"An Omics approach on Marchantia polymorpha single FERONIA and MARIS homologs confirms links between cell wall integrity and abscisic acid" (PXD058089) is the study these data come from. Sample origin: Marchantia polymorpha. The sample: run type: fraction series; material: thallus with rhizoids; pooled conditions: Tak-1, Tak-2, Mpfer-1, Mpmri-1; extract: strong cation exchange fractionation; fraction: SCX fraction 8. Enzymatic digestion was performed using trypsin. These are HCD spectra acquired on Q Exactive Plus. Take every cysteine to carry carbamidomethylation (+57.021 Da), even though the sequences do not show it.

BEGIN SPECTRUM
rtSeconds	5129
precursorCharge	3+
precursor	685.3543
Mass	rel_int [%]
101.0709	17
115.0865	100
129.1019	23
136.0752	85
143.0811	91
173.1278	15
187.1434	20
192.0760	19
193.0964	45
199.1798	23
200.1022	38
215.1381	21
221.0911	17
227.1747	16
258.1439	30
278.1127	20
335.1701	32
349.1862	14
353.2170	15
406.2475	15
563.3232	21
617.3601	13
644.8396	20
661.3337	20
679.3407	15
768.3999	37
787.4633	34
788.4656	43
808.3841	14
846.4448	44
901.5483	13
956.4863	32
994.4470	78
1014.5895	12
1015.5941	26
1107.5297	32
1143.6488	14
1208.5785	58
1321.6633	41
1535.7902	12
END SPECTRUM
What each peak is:
- 406.25: y3+ +KMK
- 679.34: y6+ +ASD
- 808.38: y7+ +E
- 994.45: y9+ +GE
- 1107.53: y10+ +L
- 1208.58: y11+ +T
- 1321.66: y12+ +L
- 661.33: y12++
- 1535.79: y14+ +TI
- 768.40: y14++
- 846.44: y16++ +GV
- 956.49: y18++ +GY
- 143.08: b2+ +AA
- 200.10: b3+ +G
- 129.10: y1-H2O+
- 115.09: a2+
- 187.14: int TI-CO
- 193.10: int GY-CO
- 199.18: int IL-CO
- 215.14: int TI
- 221.09: int GY
- 227.17: int IL
- 258.14: int GVT
- 278.11: int GYG
- 136.08: immonium Y
Likeliest peptide: AAGYGVTILTLGEEASDKMK
Chance of being right: 0.99
PTMs: none
Chemical formula: C89H148N22O31S
Monoisotopic mass: 2053.0402 Da
Matched intensity: 75%